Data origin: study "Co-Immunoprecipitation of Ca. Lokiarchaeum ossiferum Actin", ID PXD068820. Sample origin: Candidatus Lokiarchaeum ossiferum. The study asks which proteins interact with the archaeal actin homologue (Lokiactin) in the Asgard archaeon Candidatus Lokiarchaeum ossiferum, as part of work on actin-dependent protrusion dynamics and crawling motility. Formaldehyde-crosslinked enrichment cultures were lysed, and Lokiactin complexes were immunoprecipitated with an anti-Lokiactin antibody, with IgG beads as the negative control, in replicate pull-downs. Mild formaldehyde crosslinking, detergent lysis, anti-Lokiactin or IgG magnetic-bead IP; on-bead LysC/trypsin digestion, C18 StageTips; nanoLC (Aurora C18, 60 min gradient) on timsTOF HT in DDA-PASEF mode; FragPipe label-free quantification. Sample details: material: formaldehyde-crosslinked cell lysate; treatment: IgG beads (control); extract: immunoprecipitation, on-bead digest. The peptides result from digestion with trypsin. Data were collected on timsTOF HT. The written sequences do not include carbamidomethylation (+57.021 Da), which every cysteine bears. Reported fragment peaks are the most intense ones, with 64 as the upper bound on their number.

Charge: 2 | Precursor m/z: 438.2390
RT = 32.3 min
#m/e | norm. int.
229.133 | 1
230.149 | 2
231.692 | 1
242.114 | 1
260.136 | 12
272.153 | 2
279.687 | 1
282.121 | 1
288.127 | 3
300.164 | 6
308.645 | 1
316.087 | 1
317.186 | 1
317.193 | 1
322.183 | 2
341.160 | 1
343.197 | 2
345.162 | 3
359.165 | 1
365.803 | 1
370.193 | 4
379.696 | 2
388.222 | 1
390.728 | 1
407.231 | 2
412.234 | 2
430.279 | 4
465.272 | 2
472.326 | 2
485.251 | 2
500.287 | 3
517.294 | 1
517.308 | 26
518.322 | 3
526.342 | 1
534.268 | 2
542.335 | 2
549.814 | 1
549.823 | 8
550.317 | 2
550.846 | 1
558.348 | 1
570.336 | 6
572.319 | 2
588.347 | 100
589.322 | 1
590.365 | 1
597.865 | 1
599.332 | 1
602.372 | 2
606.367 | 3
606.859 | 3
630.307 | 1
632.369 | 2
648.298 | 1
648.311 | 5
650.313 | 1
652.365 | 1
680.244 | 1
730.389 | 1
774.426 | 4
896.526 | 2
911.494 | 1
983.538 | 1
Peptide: TWASLAAR
Probability correct: 0.99
PTMs: none; Chemical formula: C39H62N12O11; Calculated mass: 874.4661 Da; Precursor error: -3.0 ppm; Matched intensity: 63%; Bonds covered: 5 of 7; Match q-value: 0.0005; Source protein: H(2):CoB-CoM heterodisulfide,ferredoxin reductase subunit B (NEF87_001640, A0ABY6HPB2); Residues: 55-62; Taxon: Candidatus Lokiarchaeum
Peaks accounted for: 260.136: a2, 300.164: y3-NH3, 317.193: y3, 341.160: b3-H2O, 343.197: internal ASLA, 430.279: y4, 500.287: y5-NH3, 517.308: y5, 570.336: y6-H2O, 588.347: y6, 774.426: y7